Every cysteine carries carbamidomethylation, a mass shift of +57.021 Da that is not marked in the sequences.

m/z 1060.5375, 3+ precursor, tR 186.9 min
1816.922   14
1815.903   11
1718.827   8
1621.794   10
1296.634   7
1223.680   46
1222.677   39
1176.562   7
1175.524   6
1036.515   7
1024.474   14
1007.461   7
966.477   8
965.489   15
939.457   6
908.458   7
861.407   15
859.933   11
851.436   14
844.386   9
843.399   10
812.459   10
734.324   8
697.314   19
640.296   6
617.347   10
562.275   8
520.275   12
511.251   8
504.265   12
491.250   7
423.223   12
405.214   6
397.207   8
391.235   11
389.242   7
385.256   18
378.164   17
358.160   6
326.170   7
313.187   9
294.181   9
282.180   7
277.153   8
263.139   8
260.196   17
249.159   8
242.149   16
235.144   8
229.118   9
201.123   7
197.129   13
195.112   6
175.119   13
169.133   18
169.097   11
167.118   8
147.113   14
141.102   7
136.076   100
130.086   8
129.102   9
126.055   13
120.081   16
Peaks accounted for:
* 136.076 = imm. Y
* 697.314 = b7-NH3+
* 169.133 = internal-VP-CO
* 260.196 = y2+
* 242.149 = internal-LQ
* 120.081 = imm. F
* 861.407 = b8+
* 965.489 = y8+
* 147.113 = y1+
* 851.436 = y7+
* 1024.474 = b9+
* 197.129 = internal-VP
* 423.223 = internal-PPVE
* 504.265 = y4+
* 520.275 = internal-PPPVE
* 859.933 = y15++
* 391.235 = internal-VPPP
* 1815.903 = y16+
* 1621.794 = y14+
* 617.347 = y5+
* 843.399 = b8-H2O+
* 229.118 = internal-VE
* 313.187 = b3+
* 129.102 = y1-H2O+
* 844.386 = b8-NH3+
* 294.181 = internal-VPP
* 511.251 = b5-H2O+
* 277.153 = internal-YL
* 249.159 = internal-YL-CO
* 397.207 = b4-NH3+
* 167.118 = internal-PP-CO
* 130.086 = y1-NH3+
* 326.170 = internal-PVE
* 389.242 = y3+
* 201.123 = internal-VE-CO
* 1007.461 = b9-NH3+
* 1296.634 = y11+
* 908.458 = y16++
* 405.214 = internal-YLQ
* 358.160 = internal-LDE
* 195.112 = internal-PP
* 640.296 = b6-NH3+
Proposed peptides:
1) QALTDQGFYLQVPPPVESMLNAYLDELK 0.99
Mods: none
Matched intensity: 66%
Cleavages seen: 14 of 27
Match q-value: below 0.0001
Source protein: YcgL domain-containing protein PMI1171 (PMI1171, B4EVV8)
Residues: 64-91
Measured neutral mass: 3178.591 Da
Stretches of unproven order: Q1-L3, T4-F8, L10-V12, P15-E17, S18-L20, A22-Y23

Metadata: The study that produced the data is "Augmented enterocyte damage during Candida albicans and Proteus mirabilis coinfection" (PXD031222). The study covers Candida albicans and Proteus mirabilis HI4320. Conditions of this sample: strain: HI4320; medium: KBM cell culture medium; treatment: none (unconditioned medium); time: 5 h. Digest: trypsin. Mass spectrometer: Q Exactive HF.